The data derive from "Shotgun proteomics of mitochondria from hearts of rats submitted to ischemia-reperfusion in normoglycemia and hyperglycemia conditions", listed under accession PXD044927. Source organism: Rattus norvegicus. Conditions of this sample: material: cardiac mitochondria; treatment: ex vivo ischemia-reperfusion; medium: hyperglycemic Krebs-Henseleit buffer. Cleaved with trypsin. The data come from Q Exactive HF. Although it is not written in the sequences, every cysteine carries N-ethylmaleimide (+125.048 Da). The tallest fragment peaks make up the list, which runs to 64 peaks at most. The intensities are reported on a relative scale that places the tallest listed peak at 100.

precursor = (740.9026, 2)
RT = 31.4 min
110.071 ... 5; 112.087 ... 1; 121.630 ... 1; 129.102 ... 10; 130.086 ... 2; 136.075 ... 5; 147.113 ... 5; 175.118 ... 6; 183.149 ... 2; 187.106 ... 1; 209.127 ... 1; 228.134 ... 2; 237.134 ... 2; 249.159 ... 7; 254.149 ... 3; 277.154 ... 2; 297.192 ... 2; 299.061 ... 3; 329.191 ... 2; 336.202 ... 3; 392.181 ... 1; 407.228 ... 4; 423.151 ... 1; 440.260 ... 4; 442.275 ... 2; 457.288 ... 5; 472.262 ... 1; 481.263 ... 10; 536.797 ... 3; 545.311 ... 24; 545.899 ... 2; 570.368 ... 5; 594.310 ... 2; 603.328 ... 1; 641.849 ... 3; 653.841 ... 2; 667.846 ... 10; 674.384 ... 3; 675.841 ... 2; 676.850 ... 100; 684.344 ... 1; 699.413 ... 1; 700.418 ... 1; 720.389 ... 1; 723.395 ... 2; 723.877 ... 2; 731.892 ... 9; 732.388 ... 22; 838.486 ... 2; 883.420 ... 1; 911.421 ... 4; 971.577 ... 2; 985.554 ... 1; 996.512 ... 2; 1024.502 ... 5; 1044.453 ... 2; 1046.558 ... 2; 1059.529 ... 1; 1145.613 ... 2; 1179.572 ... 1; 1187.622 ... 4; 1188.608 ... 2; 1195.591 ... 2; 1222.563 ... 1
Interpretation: IYDSFRELPGRK
P(correct): 99%
Theoretical neutral mass: 1479.7834 Da
Error: +4.9 ppm
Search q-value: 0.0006
Observed mass: 1479.791 Da
Ions assigned:
y9^2: 545.31
p-17^2: 732.39
y1-18: 129.10
b11^2: 667.85
p-18^2: 731.89
a2: 249.16
y5: 570.37
b8: 1024.50
y4: 457.29
y1: 147.11
Y immonium: 136.08
b7: 911.42
y10-17: 1187.62
y4-17: 440.26
y9-17^2: 536.80
y1-17: 130.09
b2: 277.15
a8: 996.51
y7-17: 838.49
y11-17^2: 675.84
y10-17^2: 594.31
R-17 immonium: 112.09
b3: 392.18
y6: 699.41
y8-17: 985.55